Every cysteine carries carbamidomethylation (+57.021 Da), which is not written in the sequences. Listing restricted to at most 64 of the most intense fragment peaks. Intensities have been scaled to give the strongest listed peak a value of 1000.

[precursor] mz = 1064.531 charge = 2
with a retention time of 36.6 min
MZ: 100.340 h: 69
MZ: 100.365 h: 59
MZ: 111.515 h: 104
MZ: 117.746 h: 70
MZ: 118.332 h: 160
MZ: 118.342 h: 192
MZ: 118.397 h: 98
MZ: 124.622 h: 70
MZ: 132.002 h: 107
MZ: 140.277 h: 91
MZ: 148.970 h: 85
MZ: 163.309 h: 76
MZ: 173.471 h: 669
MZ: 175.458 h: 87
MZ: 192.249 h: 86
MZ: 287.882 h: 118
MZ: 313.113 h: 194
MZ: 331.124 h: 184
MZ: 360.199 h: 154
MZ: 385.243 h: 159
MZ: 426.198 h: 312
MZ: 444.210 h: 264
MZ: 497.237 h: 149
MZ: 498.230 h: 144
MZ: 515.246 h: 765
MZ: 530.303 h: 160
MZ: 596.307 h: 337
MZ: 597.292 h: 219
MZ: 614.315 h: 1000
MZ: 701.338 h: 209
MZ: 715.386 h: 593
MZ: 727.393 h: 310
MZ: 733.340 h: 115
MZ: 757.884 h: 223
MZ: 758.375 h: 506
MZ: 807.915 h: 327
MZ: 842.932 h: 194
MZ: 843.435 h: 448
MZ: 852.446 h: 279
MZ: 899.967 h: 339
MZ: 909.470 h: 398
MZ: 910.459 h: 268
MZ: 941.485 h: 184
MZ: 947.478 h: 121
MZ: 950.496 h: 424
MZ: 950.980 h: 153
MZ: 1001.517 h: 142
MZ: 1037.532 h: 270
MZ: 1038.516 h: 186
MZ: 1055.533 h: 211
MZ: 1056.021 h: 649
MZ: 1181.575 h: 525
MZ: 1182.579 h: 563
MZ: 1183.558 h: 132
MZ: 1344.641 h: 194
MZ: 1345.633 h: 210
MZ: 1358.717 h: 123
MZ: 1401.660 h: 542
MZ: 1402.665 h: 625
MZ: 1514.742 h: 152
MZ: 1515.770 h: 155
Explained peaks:
y(3) +NAR 360.199
y(5) +GL 530.303
y(7) +GQ 715.386
y(8) +H 852.446
y(9) +G 909.470
y(10) +Q 1037.532
y(12) +GS 1181.575
y(13) +Y 1344.641
y(14) +G 1401.660
y(14)^2+ 701.338
y(15) +I 1514.742
y(15)^2+ 757.884
y(17)^2+ +AV 842.932
b(3) +NDT 331.124
b(4) +L 444.210
b(5) +A 515.246
b(6) +V 614.315
b(7) +I 727.393
b(9) +GY 947.478
y(19)-NH3^2+ 941.485
b(3)-H2O 313.113
b(4)-H2O 426.198
b(5)-H2O 497.237
b(6)-H2O 596.307
b(6)-NH3 597.292
p-H2O^2+ 1055.533
p-NH3^2+ 1056.021
internal-TLAV 385.243
y(12) isotope 1182.579
y(13) isotope 1345.633
y(14) isotope 1402.665
Matches:
#1 NDTLAVIGYGSQGHGQGLNAR - very high
Modifications: none
Molecular formula: C89H142N30O31
Calculated mass: 2127.0457 Da
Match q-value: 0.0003
Protein: Ketol-acid reductoisomerase, mitochondrial (ilv5, B6JVI5)
Location: 105-125
Measured neutral mass: 2127.047 Da
Order not fixed by the main ion series: N1-T3, G10-S11, G15-Q16, G17-L18, N19-R21

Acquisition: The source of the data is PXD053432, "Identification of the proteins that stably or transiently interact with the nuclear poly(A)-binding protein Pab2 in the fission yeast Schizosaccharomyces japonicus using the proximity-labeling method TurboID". Sample from Schizosaccharomyces japonicus. Peptides were generated by digestion with trypsin. Precursors were fragmented using HCD; instrument: Orbitrap Fusion.